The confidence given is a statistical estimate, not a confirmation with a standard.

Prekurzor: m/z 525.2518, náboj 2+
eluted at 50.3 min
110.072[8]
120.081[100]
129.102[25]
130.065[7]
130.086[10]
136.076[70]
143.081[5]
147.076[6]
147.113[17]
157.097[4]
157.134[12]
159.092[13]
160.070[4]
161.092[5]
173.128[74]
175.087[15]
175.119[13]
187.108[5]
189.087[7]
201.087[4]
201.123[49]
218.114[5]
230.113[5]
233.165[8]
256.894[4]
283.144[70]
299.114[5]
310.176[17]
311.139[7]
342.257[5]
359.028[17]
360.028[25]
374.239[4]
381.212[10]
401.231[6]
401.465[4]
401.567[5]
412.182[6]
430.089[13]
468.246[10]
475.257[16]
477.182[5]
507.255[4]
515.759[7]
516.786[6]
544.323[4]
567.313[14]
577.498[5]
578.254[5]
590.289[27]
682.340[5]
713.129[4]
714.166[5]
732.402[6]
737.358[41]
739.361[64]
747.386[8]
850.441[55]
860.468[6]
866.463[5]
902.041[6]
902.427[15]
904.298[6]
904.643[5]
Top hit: FYGDVSAYK
ID confidence: confident
Error: +2.4 ppm; Intensity explained: 44%; Cleavages seen: 8 of 8; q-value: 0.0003; Source protein: Translational regulator gcn20-like abc transporter (A0A0F7SGL3); Protein's organism: Phaffia rhodozyma; Residues the ladder does not order: none
Interpreted peaks: 147.113 -> y1 +K, 310.176 -> y2 +Y, 381.212 -> y3 +A, 468.246 -> y4 +S, 567.313 -> y5 +V, 682.340 -> y6 +D, 739.361 -> y7 +G, 902.427 -> y8 +Y, 311.139 -> b2 +FY, 129.102 -> y1-18, 130.086 -> y1-17, 283.144 -> a2, 187.108 -> internal-VS, 120.081 -> F immonium, 136.076 -> Y immonium

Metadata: The biological material was derived from Phaffia rhodozyma. Sample conditions: strain: CBS 6938; material: cells; time: 12 h culture; extract: K-ε-GG ubiquitin remnant peptide enrichment. Proteins were digested with trypsin. The measurements used Q Exactive HF-X as the mass spectrometer and HCD for fragmentation.